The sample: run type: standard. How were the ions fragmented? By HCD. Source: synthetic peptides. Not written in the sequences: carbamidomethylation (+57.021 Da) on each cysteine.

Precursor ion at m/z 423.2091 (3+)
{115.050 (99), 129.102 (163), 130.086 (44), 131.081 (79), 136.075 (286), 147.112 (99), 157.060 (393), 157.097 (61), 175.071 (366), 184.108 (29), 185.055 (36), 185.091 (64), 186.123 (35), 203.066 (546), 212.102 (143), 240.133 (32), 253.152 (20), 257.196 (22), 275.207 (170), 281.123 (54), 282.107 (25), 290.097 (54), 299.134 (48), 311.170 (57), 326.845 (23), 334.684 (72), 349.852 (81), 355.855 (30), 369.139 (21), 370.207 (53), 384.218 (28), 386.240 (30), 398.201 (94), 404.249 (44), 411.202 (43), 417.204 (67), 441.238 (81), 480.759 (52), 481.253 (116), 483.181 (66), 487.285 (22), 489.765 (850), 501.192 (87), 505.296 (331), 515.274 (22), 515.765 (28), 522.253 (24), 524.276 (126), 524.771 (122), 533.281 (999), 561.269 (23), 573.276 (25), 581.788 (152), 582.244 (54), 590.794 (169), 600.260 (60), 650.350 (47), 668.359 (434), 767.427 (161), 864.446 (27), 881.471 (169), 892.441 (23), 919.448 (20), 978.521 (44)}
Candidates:
1. SDSPNVYTEKK (99%)
Modified residues: none
Precursor mass error: -2.9 ppm
Bonds covered: 10 of 10
Neutral mass: 1266.605 Da
Peak annotations:
ion	m/z
y1-H2O	129.102
y1-NH3	130.086
imm(Y)	136.075
y1	147.112
int. SP-CO	157.097
a2	175.071
int. PN-CO	184.108
b2-H2O	185.055
int. SP	185.091
b2	203.066
int. PN	212.102
y4++	253.152
y2-H2O	257.196
y2	275.207
int. SPN-H2O	281.123
b3	290.097
int. SPN	299.134
int. PNV	311.170
y8+++	326.845
y5++	334.684
y9+++	355.855
b4-H2O	369.139
y6++	384.218
y3-H2O	386.240
int. SPNV	398.201
y3	404.249
precursor-H2O+++	417.204
y7++	441.238
y8-H2O++	480.759
y8-NH3++	481.253
b5-H2O	483.181
y4-H2O	487.285
y8++	489.765
b5	501.192
y4	505.296
int. YTEK	522.253
y9-H2O++	524.276
y9-NH3++	524.771
y9++	533.281
y10-H2O++	581.788
y10++	590.794
b6	600.260
y5-H2O	650.350
y5	668.359
y6	767.427
y7-NH3	864.446
y7	881.471
y8	978.521